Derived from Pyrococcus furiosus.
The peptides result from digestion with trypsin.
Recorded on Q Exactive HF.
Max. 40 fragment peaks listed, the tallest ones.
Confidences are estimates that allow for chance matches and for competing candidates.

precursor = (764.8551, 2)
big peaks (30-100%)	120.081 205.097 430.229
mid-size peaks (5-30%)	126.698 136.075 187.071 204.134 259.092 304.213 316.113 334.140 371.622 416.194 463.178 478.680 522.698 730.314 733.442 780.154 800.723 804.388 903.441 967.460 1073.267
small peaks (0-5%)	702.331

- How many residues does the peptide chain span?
  14 residues long.

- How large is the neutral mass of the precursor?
  Neutral mass: 1527.696 Da; formula: (m/z − 1.00728) × 2.

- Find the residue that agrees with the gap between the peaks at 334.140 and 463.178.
  Observed difference: 129.038. Matching residue: glutamate (E). Residue mass: 129.043.

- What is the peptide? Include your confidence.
  FGEEVYGAM(+15.99)VPEGK
Estimated confidence: 99%

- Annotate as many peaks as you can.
  204.134 y2, 430.229 y4, 804.388 y8, 967.460 y9, 205.097 b2, 334.140 b3, 463.178 b4, 187.071 internal GE, 259.092 internal EE, 316.113 internal GEE, 120.081 immonium F, 136.075 immonium Y